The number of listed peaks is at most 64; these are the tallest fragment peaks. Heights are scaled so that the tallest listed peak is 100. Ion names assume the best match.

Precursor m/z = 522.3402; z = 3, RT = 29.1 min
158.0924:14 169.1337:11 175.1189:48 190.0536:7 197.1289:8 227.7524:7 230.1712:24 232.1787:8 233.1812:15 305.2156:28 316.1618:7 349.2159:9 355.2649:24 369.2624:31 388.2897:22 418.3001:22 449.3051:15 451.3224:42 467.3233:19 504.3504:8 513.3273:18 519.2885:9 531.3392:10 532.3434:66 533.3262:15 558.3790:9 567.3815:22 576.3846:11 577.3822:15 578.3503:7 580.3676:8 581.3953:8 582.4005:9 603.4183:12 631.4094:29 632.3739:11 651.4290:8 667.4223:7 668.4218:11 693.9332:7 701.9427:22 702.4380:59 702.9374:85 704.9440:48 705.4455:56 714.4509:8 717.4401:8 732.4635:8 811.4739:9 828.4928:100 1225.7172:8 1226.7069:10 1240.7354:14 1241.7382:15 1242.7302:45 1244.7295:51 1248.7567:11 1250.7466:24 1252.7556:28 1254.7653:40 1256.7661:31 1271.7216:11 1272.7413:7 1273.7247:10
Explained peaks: y1-NH3 (158.0924), y1 (175.1189), intact tag (305.2156), y3-NH3 (316.1618), b1++ (369.2624), b3++ (467.3233), y5 (519.2885), b5-H2O++ (558.3790), b5++ (567.3815), y6 (632.3739), b7-H2O++ (651.4290), y8-NH3 (811.4739), y8 (828.4928)
Assignment: (+304.21)-K(+304.21)PVLSVSAR (confidence 0.99)
Modifications: a TMTpro tag on the N-terminus and a TMTpro tag on K1; Theoretical neutral mass: 1563.9958 Da; Cleavages seen: 5 of 8; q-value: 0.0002; Protein match: Cyclin-dependent kinase 2-interacting protein (CINP, Q9BW66); Position in protein: 13-21; Species: Homo sapiens; Neutral mass: 1563.999 Da

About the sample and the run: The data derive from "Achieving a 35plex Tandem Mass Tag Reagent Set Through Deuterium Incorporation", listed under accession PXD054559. The material is from Homo sapiens. Protease: trypsin. Fragmentation | HCD.